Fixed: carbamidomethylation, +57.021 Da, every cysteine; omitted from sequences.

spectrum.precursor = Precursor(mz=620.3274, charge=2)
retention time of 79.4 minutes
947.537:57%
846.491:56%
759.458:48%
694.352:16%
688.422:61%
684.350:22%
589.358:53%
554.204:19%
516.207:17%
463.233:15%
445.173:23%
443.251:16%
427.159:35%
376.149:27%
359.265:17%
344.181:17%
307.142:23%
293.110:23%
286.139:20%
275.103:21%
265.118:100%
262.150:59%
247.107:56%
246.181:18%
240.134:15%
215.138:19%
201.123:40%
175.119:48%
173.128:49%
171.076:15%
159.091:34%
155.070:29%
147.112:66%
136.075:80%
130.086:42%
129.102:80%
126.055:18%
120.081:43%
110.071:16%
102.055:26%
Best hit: EYTSAVTELVK (0.99)
Modifications: none; Share of listed intensity explained: 62%; Source protein: Dynein axonemal intermediate chain 7 (DNAI7, Q6TDU7); Residues: 272-282; Species: Homo sapiens; Order not fixed by the main ion series: E1-Y2, T7-E8
Interpreted peaks:
147.11 → y1
246.18 → y2
359.27 → y3
589.36 → y5
688.42 → y6
759.46 → y7
846.49 → y8
947.54 → y9
293.11 → b2
129.10 → y1-H2O
130.09 → y1-NH3
275.10 → b2-H2O
376.15 → b3-H2O
102.06 → a1
265.12 → a2
173.13 → int VT-CO
201.12 → int VT
344.18 → int TEL
443.25 → int VTEL
136.08 → immonium Y

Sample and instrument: Sample organism: Homo sapiens. Experimental condition: material: ejaculated spermatozoa. Protein cleavage by trypsin. Fragmentation = HCD.